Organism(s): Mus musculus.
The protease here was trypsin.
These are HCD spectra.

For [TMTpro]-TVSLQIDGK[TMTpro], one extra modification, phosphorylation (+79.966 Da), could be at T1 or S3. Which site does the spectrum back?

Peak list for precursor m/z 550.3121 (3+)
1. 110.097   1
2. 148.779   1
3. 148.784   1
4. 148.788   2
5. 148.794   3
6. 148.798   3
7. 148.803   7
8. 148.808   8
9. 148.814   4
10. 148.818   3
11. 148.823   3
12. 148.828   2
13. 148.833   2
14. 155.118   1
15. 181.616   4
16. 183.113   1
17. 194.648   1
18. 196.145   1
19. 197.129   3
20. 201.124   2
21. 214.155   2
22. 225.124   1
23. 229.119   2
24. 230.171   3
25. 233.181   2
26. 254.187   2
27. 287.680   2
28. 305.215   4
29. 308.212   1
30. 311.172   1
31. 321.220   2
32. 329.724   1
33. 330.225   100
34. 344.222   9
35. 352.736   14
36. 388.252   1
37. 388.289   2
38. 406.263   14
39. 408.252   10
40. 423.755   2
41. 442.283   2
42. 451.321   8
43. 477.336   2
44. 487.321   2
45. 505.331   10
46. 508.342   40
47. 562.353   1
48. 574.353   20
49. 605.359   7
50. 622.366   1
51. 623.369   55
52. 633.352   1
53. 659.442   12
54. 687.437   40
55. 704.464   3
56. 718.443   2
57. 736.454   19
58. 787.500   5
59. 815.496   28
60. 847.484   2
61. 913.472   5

The peptide is [TMTpro]-TVS[Phospho]LQIDGK[TMTpro], with the modification on S3. Compatible with b1 at 406.263 and b2 at 505.331: S3. Not compatible: T1.

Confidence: firm, 99%
Assignments: y1 451.321, y2 508.342, y3 623.369, y4 736.454, b1 406.263, b2 505.331, b5 913.472, y3-H2O 605.359, y4-H2O 718.443, y5-NH3 847.484, y5-H2O++ 423.755, b2-H2O 487.321, b3-H3PO4 574.353, b4-H3PO4 687.437, b5-H3PO4 815.496, a2 477.336, int. ID-CO 201.124, int. ID 229.119, whole tag 305.215